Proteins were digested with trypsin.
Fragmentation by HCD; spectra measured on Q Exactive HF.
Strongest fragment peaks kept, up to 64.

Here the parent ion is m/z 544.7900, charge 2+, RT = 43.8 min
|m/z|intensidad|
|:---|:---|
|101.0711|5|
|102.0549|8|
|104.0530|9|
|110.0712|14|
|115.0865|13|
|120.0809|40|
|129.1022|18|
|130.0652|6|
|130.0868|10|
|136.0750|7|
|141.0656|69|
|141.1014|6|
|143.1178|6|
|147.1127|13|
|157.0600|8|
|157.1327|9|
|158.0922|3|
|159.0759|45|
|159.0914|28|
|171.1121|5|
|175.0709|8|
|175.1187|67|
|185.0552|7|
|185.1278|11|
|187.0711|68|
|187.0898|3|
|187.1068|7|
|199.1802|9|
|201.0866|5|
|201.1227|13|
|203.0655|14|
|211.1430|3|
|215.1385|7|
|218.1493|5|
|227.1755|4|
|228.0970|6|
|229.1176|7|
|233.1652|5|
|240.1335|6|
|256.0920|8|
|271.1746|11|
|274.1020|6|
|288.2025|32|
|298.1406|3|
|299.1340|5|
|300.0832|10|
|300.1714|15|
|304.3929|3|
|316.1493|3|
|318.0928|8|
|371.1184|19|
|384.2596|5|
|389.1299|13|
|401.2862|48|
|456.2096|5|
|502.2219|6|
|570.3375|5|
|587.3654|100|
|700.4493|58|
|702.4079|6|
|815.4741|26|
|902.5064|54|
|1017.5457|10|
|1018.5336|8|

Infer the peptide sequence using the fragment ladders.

Converting the precursor at m/z 544.7900 (2+) to neutral mass gives 1087.565 Da.

From a start of water plus a proton (19.018), the y ions read from the C-terminal end:
y1 175.1187: +156.1009 = R
y2 288.2025: +113.0838 = L/I
y3 401.2862: +113.0837 = L/I
y4 587.3654: +186.0792 = W
y5 700.4493: +113.0839 = L/I
y6 815.4741: +115.0248 = D
y7 902.5064: +87.0323 = S
From the last y ion up to MH+: 186.07 = possibly W, or A + D, or E + G

b fragments, read from the N-terminus, starting with one proton (1.007):
b? 187.0711: +186.0638 = possibly W, or A + D, or E + G
b? 274.1020: +87.0309 = S
b? 389.1299: +115.0279 = D

Combined: <186.0638>SDLWLLR. These steps give only the mass of each gap. Leu and Ile weigh the same, so both are written L.

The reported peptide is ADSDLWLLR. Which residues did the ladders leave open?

186.0638 = AD (calculated 186.064)
The peptide's calculated mass is 1087.566 Da.

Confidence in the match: secure
Fragment assignments:
158.09	y1-NH3
159.08	a2
159.09	W immonium
175.07	DS-CO internal
175.12	y1
185.06	DS-H2O internal
187.07	b2
199.18	LL-CO internal
201.12	DL-CO internal
203.07	DS internal
227.18	LL internal
229.12	DL internal
256.09	b3-H2O
271.17	y2-NH3
274.10	b3
288.20	y2
298.14	SDL-H2O internal
300.08	DSD-H2O internal
300.17	LW internal
316.15	SDL internal
318.09	DSD internal
371.12	b4-H2O
384.26	y3-NH3
389.13	b4
401.29	y3
570.34	y4-NH3
587.37	y4
700.45	y5
815.47	y6
902.51	y7